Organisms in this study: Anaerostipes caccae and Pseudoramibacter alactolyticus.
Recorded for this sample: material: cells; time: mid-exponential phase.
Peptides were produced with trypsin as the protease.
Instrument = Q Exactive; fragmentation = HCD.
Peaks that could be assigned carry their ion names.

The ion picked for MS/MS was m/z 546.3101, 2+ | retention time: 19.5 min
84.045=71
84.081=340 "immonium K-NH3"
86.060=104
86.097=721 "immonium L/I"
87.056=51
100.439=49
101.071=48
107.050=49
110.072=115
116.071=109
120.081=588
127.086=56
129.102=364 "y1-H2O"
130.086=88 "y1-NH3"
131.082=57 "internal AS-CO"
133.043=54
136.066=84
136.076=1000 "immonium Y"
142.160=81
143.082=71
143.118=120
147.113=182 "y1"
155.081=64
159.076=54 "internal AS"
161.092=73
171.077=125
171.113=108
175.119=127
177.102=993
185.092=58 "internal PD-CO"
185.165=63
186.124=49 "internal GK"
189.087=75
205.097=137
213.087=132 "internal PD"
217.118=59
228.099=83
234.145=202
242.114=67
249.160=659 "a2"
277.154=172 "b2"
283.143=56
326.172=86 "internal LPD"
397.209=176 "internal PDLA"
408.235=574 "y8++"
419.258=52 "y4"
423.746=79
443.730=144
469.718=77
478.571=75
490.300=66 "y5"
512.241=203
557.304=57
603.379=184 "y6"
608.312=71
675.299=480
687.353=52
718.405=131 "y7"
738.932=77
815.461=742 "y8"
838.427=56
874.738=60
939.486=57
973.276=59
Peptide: YLPDLASGKK
Estimated confidence: near certain
Calculated mass: 1090.6023 Da | Precursor mass error: +3.1 ppm | Cleavages seen: 6 of 9 | Source protein: Acyl-CoA dehydrogenase, C-terminal domain protein (ANACAC_00253, B0M9N1) | Protein positions: 110-119 | Taxon: Anaerostipes caccae